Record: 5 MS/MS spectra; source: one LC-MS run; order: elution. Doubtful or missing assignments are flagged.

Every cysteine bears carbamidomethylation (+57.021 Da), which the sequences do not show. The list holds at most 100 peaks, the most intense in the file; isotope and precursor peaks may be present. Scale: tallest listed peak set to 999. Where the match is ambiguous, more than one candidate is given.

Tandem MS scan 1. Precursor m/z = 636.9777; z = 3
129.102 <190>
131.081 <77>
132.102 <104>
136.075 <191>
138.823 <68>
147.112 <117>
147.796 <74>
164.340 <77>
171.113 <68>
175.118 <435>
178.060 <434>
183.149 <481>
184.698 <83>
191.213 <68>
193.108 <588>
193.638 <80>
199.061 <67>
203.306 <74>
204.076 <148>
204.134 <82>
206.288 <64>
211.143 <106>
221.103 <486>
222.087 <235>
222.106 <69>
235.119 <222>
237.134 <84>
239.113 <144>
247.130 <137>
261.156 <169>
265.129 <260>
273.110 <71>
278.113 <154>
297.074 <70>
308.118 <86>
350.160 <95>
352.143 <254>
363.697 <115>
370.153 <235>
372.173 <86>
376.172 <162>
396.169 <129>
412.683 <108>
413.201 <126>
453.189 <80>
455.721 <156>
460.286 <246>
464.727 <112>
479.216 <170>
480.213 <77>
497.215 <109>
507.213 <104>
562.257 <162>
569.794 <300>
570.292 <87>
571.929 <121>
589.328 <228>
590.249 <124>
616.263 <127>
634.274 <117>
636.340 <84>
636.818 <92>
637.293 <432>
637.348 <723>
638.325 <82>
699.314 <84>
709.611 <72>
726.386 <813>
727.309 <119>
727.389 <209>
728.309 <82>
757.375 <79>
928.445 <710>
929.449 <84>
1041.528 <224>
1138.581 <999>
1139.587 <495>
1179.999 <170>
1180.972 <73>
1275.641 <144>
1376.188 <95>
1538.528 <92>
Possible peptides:
1) (+26)-THMTHHPISDHEATLR | 0.40
Annotated peaks:
| m/z | ion |
|---|---|
| 175.118 | y1 |
| 183.149 | PI-CO internal |
| 211.143 | PI internal |
| 221.103 | TH-H2O internal |
| 222.106 | TH-H2O internal iso1 |
| 235.119 | HP internal |
| 237.134 | a2 |
| 239.113 | TH internal |
| 265.129 | b2 |
| 352.143 | HMT-H2O internal |
| 363.697 | y6(2+) |
| 370.153 | HMT internal |
| 372.173 | HHP internal |
| 376.172 | THH internal |
| 396.169 | b3 |
| 413.201 | PISD internal |
| 455.721 | y8-H2O(2+) |
| 460.286 | y4 |
| 464.727 | y8(2+) |
| 497.215 | b4 |
| 507.213 | HMTH internal |
| 569.794 | y10(2+) |
| 570.292 | y10(2+) iso1 |
| 589.328 | y5 |
| 616.263 | b5-H2O |
| 634.274 | b5 |
| 726.386 | y6 |
| 727.389 | y6 iso1 |
| 757.375 | y13(2+) |
| 928.445 | y8 |
| 929.449 | y8 iso1 |
| 1041.528 | y9 |
| 1138.581 | y10 |
| 1139.587 | y10 iso1 |
| 1275.641 | y11 |

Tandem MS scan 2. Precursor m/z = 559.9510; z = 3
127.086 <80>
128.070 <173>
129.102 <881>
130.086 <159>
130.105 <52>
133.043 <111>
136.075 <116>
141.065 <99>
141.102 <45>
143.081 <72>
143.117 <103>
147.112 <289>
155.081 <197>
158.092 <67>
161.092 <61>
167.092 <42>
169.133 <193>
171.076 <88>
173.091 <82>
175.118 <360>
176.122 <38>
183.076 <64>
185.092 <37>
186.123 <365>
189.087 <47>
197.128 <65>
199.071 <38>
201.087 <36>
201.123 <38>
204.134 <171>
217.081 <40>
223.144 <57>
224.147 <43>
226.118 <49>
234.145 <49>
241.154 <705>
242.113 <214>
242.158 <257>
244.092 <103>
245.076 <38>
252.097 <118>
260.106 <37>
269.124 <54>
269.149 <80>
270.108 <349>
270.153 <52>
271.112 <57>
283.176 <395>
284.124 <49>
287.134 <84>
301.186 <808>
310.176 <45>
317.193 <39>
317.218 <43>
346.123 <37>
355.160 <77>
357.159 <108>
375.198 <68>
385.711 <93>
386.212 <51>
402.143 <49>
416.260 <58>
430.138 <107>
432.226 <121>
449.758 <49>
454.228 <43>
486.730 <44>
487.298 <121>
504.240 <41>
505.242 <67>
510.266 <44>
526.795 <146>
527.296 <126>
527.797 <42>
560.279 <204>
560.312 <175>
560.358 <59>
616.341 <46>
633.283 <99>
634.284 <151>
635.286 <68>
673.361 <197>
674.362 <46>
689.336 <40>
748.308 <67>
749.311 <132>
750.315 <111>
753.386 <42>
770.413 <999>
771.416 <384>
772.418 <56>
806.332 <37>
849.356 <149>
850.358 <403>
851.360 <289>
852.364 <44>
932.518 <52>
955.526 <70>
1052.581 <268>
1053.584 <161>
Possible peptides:
1) (+26)-ENCPVPGKPGEAVAAR | 0.85
Mods: an acetaldehyde adduct on the N-terminus
Mass error: +0.4 ppm
Organism: Homo sapiens
Annotated peaks:
| m/z | ion |
|---|---|
| 128.070 | a1 |
| 133.043 | C(cam) immonium |
| 158.092 | y1-NH3 |
| 175.118 | y1 |
| 176.122 | y1 iso1 |
| 242.113 | a2 |
| 252.097 | b2-H2O |
| 270.108 | b2 |
| 271.112 | b2 iso1 |
| 283.176 | PGK internal |
| 284.124 | PGE internal |
| 317.193 | y3 |
| 355.160 | PGEA internal |
| 357.159 | CPV internal |
| 385.711 | y8(2+) |
| 386.212 | y8(2+) iso1 |
| 402.143 | a3 |
| 416.260 | y4 |
| 430.138 | b3 |
| 449.758 | y9(2+) |
| 454.228 | PGEAV internal |
| 487.298 | y5 |
| 526.795 | y11(2+) |
| 527.296 | y11(2+) iso1 |
| 527.797 | y11(2+) iso2 |
| 616.341 | y6 |
| 673.361 | y7 |
| 674.362 | y7 iso1 |
| 753.386 | y8-NH3 |
| 770.413 | y8 |
| 771.416 | y8 iso1 |
| 772.418 | y8 iso2 |
| 955.526 | y10 |
| 1052.581 | y11 |
| 1053.584 | y11 iso1 |

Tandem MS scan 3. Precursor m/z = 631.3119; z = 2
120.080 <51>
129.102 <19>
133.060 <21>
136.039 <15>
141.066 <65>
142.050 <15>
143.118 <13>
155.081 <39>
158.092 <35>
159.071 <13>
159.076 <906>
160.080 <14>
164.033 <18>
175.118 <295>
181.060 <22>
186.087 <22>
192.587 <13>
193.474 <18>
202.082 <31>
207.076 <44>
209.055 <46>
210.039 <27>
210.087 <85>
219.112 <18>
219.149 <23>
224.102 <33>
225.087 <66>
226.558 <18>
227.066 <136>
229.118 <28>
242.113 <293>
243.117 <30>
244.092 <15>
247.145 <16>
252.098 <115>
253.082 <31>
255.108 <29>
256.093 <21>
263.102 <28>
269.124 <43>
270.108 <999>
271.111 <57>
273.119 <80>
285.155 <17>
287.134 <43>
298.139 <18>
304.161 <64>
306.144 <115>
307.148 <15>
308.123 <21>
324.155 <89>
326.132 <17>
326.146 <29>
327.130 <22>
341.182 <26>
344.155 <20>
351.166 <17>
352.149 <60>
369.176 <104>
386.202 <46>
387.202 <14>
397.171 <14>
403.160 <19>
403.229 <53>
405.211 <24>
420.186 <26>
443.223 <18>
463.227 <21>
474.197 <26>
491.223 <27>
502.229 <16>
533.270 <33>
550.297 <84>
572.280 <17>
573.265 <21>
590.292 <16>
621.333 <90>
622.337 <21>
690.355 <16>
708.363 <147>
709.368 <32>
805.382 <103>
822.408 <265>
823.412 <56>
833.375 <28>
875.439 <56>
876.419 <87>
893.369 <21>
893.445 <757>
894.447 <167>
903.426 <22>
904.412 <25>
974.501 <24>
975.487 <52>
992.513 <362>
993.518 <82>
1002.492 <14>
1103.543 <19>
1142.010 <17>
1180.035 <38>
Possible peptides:
1) (+26)-DQVANSAFVER | 0.80
Annotated peaks:
| m/z | ion |
|---|---|
| 120.080 | F immonium |
| 141.066 | SA-H2O internal |
| 142.050 | b1 |
| 158.092 | y1-NH3 |
| 159.076 | SA internal |
| 160.080 | SA internal iso1 |
| 175.118 | y1 |
| 186.087 | AN internal |
| 202.082 | NS internal |
| 219.112 | AF internal |
| 219.149 | FV-CO internal |
| 229.118 | VE internal |
| 242.113 | a2 |
| 243.117 | a2 iso1 |
| 247.145 | FV internal |
| 252.098 | b2-H2O |
| 253.082 | b2-NH3 |
| 255.108 | ANS-H2O internal |
| 270.108 | b2 |
| 271.111 | b2 iso1 |
| 273.119 | ANS internal |
| 285.155 | VAN internal |
| 287.134 | y2-NH3 |
| 304.161 | y2 |
| 306.144 | SAF internal |
| 307.148 | SAF internal iso1 |
| 341.182 | a3 |
| 344.155 | ANSA internal |
| 351.166 | b3-H2O |
| 352.149 | b3-NH3 |
| 369.176 | b3 |
| 386.202 | y3-NH3 |
| 387.202 | y3-NH3 iso1 |
| 403.229 | y3 |
| 405.211 | SAFV internal |
| 420.186 | NSAF internal |
| 533.270 | y4-NH3 |
| 550.297 | y4 |
| 621.333 | y5 |
| 622.337 | y5 iso1 |
| 690.355 | y6-H2O |
| 708.363 | y6 |
| 709.368 | y6 iso1 |
| 805.382 | y7-NH3 |
| 822.408 | y7 |
| 823.412 | y7 iso1 |
| 875.439 | y8-H2O |
| 876.419 | y8-NH3 |
| 893.445 | y8 |
| 894.447 | y8 iso1 |
| 974.501 | y9-H2O |
| 975.487 | y9-NH3 |
| 992.513 | y9 |
| 993.518 | y9 iso1 |
| 1103.543 | y10-NH3 |

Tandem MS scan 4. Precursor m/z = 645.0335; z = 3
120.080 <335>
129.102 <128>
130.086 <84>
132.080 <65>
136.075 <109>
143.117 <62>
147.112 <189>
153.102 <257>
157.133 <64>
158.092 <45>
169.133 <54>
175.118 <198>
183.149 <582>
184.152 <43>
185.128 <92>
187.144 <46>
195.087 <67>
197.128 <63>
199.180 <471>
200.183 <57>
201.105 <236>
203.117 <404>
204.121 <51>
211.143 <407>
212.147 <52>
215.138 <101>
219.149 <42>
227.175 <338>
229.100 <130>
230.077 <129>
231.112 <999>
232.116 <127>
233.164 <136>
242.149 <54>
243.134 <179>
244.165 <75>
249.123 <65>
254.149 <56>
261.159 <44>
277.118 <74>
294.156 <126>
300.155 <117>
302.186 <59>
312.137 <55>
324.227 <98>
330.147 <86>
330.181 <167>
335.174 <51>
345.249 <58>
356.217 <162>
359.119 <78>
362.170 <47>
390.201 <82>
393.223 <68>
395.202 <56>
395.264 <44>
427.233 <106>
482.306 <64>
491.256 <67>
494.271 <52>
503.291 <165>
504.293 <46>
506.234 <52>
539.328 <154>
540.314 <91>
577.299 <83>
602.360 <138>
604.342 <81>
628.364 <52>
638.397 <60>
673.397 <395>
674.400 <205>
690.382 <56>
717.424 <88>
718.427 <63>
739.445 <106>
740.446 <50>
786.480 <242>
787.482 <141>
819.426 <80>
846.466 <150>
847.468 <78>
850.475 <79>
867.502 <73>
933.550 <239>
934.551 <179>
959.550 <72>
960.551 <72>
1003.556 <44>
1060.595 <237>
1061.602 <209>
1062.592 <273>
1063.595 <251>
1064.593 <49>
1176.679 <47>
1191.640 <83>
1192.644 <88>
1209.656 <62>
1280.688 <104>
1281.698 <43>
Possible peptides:
1) (+26)-FGVPIIADGGIQTVGHVVK | 0.90
Mods: an acetaldehyde adduct on the N-terminus
Mass error: -2.4 ppm
Organism: Homo sapiens
Annotated peaks:
| m/z | ion |
|---|---|
| 120.080 | F immonium |
| 129.102 | y1-H2O |
| 130.086 | y1-NH3 |
| 147.112 | y1 |
| 203.117 | a2 |
| 204.121 | a2 iso1 |
| 230.077 | DGG internal |
| 231.112 | b2 |
| 232.116 | b2 iso1 |
| 254.149 | GVP internal |
| 294.156 | VGH internal |
| 300.155 | IAD internal |
| 302.186 | a3 |
| 324.227 | PII internal |
| 330.181 | b3 |
| 345.249 | y3 |
| 393.223 | VGHV internal |
| 395.202 | TVGH internal |
| 395.264 | PIIA internal |
| 427.233 | b4 |
| 482.306 | y4 |
| 539.328 | y5 |
| 540.314 | b5 |
| 638.397 | y6 |
| 739.445 | y7 |
| 740.446 | y7 iso1 |
| 850.475 | y8-NH3 |
| 867.502 | y8 |
| 1191.640 | y12-H2O |
| 1192.644 | y12-H2O iso1 |
| 1209.656 | y12 |
| 1280.688 | y13 |
| 1281.698 | y13 iso1 |

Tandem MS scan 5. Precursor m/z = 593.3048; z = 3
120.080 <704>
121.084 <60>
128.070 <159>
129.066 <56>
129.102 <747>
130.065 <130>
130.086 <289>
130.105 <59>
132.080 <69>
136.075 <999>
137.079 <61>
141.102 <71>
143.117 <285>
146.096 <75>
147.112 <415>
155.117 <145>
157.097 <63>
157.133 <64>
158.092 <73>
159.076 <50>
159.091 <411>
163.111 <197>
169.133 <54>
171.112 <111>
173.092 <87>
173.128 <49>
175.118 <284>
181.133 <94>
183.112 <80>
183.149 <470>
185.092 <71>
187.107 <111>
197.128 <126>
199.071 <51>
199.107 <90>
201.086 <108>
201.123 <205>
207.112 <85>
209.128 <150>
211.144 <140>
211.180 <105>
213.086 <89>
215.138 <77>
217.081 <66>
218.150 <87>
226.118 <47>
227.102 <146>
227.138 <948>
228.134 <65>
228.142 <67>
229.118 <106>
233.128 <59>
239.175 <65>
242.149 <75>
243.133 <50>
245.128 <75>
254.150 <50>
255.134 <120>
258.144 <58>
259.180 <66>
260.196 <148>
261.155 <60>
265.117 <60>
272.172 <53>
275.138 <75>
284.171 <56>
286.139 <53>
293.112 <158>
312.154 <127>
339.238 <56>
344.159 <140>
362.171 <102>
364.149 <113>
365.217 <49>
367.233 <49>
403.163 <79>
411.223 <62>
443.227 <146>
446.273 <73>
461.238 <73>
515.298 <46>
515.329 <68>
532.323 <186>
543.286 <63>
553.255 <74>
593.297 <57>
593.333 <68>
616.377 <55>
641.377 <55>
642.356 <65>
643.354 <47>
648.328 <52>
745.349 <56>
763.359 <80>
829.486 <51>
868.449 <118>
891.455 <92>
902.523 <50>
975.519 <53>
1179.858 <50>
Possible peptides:
1) (+26)-EVGVYEALKDDSWLK | 0.90
Mods: an acetaldehyde adduct on the N-terminus
Mass error: -0.5 ppm
Organism: Homo sapiens
Annotated peaks:
| m/z | ion |
|---|---|
| 128.070 | a1 |
| 129.102 | y1-H2O |
| 130.086 | y1-NH3 |
| 130.105 | y1-H2O iso1 |
| 136.075 | Y immonium |
| 137.079 | Y immonium iso1 |
| 147.112 | y1 |
| 159.091 | W immonium |
| 227.138 | a2 |
| 228.142 | a2 iso1 |
| 255.134 | b2 |
| 260.196 | y2 |
| 312.154 | b3 |
| 364.149 | YEA internal |
| 411.223 | b4 |
| 446.273 | y3 |
| 515.298 | y4-H2O |
| 648.328 | y5 |
| 745.349 | y6-H2O |
| 763.359 | y6 |
| 891.455 | y7 |

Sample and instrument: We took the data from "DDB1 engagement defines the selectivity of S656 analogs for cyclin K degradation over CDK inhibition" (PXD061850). The biological source of the sample is Homo sapiens. The study characterises S656, a molecular glue degrader that drives CRL4-dependent degradation of cyclin K, found in a phenotypic screen of primary acute myeloid leukemia specimens. Whole-proteome mass spectrometry compared OCI-AML5 cells treated for 5 hours with 8 µM S656 or DMSO vehicle in biological triplicate. Sample details: strain: OCI-AML5; material: cells. The digestion used trypsin. The instrument was Q Exactive HF, and the fragmentation method was HCD.